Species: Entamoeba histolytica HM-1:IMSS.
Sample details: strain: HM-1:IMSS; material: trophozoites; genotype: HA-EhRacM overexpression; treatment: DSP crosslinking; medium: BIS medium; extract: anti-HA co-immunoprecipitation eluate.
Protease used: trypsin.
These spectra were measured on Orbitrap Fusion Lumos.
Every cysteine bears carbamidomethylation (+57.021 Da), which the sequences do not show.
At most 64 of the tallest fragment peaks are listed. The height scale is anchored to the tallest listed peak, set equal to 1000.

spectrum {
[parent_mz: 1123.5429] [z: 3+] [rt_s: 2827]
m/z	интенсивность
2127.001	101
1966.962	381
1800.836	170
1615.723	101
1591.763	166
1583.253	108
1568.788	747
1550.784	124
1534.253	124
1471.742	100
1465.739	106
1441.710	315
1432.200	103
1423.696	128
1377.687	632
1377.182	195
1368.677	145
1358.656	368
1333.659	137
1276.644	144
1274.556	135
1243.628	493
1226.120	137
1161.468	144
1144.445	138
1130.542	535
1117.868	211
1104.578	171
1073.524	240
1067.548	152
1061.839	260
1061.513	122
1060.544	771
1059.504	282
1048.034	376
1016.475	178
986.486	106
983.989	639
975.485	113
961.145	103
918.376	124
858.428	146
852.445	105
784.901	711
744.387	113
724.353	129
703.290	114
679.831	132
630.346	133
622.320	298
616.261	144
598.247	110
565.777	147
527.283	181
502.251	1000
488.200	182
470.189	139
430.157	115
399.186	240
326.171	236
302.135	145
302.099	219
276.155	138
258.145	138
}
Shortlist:
* SVDGEQSNTNEIKPATEPIDLGSQNNKPEEK (prob. 0.99)
Intensity explained: 78%; Bonds covered: 22 of 30; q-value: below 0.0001; Protein match: Small GTPase Rab11B (EHI_107250, A0A8U0WPZ4); Species: Entamoeba histolytica; Residues the ladder does not order: S1-V2, G4-E5, N10-E11, P14-E17, P28-E29, E30-K31
Assigned peaks:
258.145 y2-H2O
276.155 y2
302.099 int DGE
302.135 b3
326.171 int PID
399.186 int PATE
430.157 int DGEQ
470.189 b5-H2O
488.200 b5
502.251 y4
565.777 y10^2+
598.247 b6-H2O
616.261 b6
622.320 y11^2+
630.346 y5
679.831 y12^2+
703.290 b7
744.387 y6
784.901 y14^2+
858.428 y7
918.376 b9
975.485 y18-NH3^2+
983.989 y18^2+
986.486 y8
1048.034 y19^2+
1061.513 y29^3+
1061.839 y29^3+ isotope
1073.524 y9
1104.578 y20^2+
1117.868 precursor-NH3^3+
1130.542 y10
1144.445 b11-NH3
1161.468 b11
1226.120 y22^2+
1243.628 y11
1274.556 b12
1276.644 y23^2+
1333.659 y24^2+
1358.656 y12
1368.677 y25-NH3^2+
1377.182 y25^2+
1432.200 y26-H2O^2+
1471.742 y13
1534.253 y28^2+
1550.784 y14-H2O
1568.788 y14
1583.253 y29-NH3^2+
1591.763 y29^2+
1800.836 b17
1966.962 y18